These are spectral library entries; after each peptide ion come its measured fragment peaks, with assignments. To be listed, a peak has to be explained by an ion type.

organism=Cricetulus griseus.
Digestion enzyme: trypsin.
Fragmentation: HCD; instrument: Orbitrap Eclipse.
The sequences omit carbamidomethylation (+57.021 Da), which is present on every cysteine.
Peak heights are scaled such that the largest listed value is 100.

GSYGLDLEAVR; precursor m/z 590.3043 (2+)
136.075 100 Y immonium
175.119 27 y1+
221.091 10 YG internal
290.113 12 b3-H2O+
345.222 7 y3+
347.134 5 b4-H2O+
365.148 10 b4+
474.267 13 y4+
581.302 6 precursor-H2O++
587.352 23 y5+
702.380 46 y6+
815.459 24 y7+
872.485 59 y8+
1035.536 9 y9+
Estimated confidence: 0.99

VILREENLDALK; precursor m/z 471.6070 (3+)
147.112 33 y1+
185.164 69 a2+
199.180 4 IL-CO internal
200.139 4 NL-CO internal
213.159 14 b2+
227.175 4 IL internal
228.134 7 NL internal
229.118 6 LD internal
260.196 11 y2+
331.233 14 y3+
446.262 8 y4+
528.277 5 LREE internal
544.290 7 y9++
559.338 3 y5+
591.825 4 y10-H2O++
592.322 11 y10-NH3++
600.831 100 y10++
648.862 6 y11-NH3++
657.371 53 y11++
673.379 3 y6+
854.466 5 b7+
Estimated confidence: 0.99